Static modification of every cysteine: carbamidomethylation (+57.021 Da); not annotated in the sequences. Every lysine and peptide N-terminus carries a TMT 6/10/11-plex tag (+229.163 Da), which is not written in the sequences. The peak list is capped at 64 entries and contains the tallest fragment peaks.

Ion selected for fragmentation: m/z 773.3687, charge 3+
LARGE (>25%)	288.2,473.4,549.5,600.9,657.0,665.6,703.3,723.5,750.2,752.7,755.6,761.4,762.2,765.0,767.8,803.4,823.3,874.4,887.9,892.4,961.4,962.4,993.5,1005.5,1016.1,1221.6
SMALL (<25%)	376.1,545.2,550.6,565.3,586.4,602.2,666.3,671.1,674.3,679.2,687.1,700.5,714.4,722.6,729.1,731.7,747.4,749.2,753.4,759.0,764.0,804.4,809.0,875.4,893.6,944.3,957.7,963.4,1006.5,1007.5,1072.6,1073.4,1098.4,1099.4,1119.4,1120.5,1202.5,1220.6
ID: EWSEMINTHSAEEQEIR, probability 0.99
Elemental formula: C95[13C]4H153N26[15N]O35S
Precursor mass error: -0.2 ppm
Matched intensity: 34%
Cleavages seen: 10 of 16
Source protein: 1-phosphatidylinositol 4,5-bisphosphate phosphodiesterase beta-4 (PLCB4, Q15147)
Species: Homo sapiens
Peaks accounted for:
288.2 y2
545.2 y4 or b2
674.3 y5
679.2 b9^2
761.4 b4
803.4 y6
804.4 y6 isotope
874.4 y7
887.9 y15^2 or b13^2
892.4 b5
961.4 y8
962.4 y8 isotope
1005.5 b6
1006.5 b6 isotope
1016.1 b15^2
1072.6 b16^2
1098.4 y9
1202.5 b8-H2O
1220.6 b8

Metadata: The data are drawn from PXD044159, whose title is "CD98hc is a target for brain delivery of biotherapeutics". The sample was sourced from Homo sapiens. The protease here was trypsin. Fragmentation: CID; instrument: Orbitrap Fusion. The fragment scans are low resolution (about ±0.5 m/z).